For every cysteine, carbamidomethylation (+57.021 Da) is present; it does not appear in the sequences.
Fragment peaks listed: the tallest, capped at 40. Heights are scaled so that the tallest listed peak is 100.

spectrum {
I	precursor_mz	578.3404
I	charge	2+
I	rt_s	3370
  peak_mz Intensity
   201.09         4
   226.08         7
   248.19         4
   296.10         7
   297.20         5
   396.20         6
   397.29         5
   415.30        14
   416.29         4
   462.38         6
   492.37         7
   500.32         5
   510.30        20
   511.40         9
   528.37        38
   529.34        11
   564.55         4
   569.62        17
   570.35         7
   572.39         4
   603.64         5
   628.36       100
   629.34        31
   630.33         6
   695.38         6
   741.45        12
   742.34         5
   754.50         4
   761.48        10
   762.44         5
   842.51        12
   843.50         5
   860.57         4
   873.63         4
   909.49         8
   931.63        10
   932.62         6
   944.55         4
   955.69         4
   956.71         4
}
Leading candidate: ISLTLPEINR
How sure: confident, 99%
Modified residues: none
Chemical formula: C51H90N14O16
Calculated monoisotopic mass: 1154.6659 Da
Explained intensity: 68%
Cleavages seen: 5 of 9
Protein: 6-phosphogluconolactonase (pgl, U1GP51)
Precursor neutral mass: 1154.666 Da
Residues whose order the peaks leave open: I1-S2, P6-E7, I8-R10
Interpreted peaks: {"y(5)": 628.36, "b(5)": 528.37, "y(5) iso1": 629.34, "b(5)-H2O": 510.30, "prec-H2O^2": 569.62, "b(4)": 415.30, "y(7)": 842.51, "y(6)": 741.45, "b(5) iso1": 529.34, "b(5)-H2O iso1": 511.40, "y(7) iso1": 843.50, "y(6) iso1": 742.34, "y(8)": 955.69, "b(2)": 201.09, "b(4) iso1": 416.29, "b(7)": 754.50}

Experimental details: The sample derives from Cutibacterium granulosum DSM 20700. Enzyme: trypsin. The mass spectrometer used was Orbitrap Fusion Lumos, with CID as the fragmentation method. MS2 resolution: low (0.5 m/z tolerance).